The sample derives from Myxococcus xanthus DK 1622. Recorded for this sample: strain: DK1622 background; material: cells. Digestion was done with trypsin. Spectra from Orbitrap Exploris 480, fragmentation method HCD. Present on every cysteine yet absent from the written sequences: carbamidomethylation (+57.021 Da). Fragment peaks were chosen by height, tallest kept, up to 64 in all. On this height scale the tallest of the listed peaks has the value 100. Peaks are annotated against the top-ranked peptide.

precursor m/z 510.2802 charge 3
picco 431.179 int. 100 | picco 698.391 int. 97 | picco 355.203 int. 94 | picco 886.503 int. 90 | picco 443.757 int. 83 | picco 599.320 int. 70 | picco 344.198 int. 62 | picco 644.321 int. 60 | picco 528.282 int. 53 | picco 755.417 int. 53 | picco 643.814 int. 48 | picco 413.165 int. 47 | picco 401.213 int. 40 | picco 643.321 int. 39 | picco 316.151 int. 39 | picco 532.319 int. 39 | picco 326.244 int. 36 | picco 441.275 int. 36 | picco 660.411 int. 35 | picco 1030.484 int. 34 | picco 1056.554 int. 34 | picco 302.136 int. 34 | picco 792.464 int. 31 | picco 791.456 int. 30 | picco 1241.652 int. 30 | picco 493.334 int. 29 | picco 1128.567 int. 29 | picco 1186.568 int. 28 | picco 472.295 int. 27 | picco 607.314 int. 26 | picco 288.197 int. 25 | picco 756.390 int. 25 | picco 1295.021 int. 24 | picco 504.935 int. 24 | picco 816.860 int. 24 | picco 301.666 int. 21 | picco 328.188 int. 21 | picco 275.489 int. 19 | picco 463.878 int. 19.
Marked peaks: 288.197 y3 | 532.319 y5 | 660.411 y6 | 886.503 y8 | 443.757 y8^2+ | 326.244 b3 | 441.275 b4 | 643.321 b6 | 1241.652 b11 | 1186.568 y11-NH3 | 316.151 internal LDS | 344.198 internal PFV | 431.179 internal LDSD | 472.295 internal KPFV | 599.320 internal PEKPF | 698.391 internal PEKPFV
Peptide candidates:
1. VILDSDPEKPFVGL 0.85
Modifications: none
Monoisotopic mass: 1527.8185 Da
Share of listed intensity explained: 51%
From protein: Elongation factor G 1 (fusA1, Q1D9P5)
Measured neutral mass: 1527.819 Da
Termini: one end was not made by the enzyme
Stretches of unproven order: V1-L3, S5-D6, P7-E8, P10-F11, V12-L14